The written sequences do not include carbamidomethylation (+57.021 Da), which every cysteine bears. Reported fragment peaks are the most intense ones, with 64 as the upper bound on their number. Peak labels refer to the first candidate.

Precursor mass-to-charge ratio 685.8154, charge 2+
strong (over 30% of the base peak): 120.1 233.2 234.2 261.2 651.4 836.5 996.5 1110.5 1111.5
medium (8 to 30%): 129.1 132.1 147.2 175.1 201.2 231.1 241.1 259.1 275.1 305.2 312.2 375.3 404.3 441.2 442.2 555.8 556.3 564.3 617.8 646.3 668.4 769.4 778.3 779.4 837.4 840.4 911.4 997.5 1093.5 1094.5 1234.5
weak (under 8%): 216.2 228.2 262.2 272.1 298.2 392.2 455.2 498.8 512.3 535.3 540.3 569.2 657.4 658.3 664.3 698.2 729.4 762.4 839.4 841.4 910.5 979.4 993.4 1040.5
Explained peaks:
147.2,y1
305.2,y3
404.3,y4
564.3,y5
651.4,y6
779.4,y7
836.5,y8
996.5,y9
498.8,y9²⁺
1110.5,y10
555.8,y10²⁺
261.2,b2
375.3,b3
535.3,b4
129.1,y1-H2O
216.2,y2-H2O
762.4,y7-NH3
979.4,y9-NH3
1093.5,y10-NH3
233.2,a2
837.4,y8+i
997.5,y9+i
1094.5,y10-NH3+i
1111.5,y10+i
Interpretation: FINCGQSCVASK
Probability: 0.99
Other contenders: none close
PTMs: only the fixed ones
Backbone bonds with an ion: 9 of 11
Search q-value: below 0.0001
Protein match: Aldehyde dehydrogenase (Nmar_1608, A9A626)
Protein positions: 234-245
Observed mass: 1369.616 Da
Order not shown by the fragments: F1-I2, A10-S11

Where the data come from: Sample from Nitrosopumilus maritimus SCM1. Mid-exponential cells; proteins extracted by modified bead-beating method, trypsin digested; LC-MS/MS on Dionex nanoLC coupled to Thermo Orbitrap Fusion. Sample details: strain: SCM1; material: whole cells; medium: trace metal clean medium with 1 mM ammonia. Protein digestion was performed with trypsin. The mass spectrometer was Orbitrap Fusion. Low-resolution MS/MS; allow 0.5 m/z on fragment masses.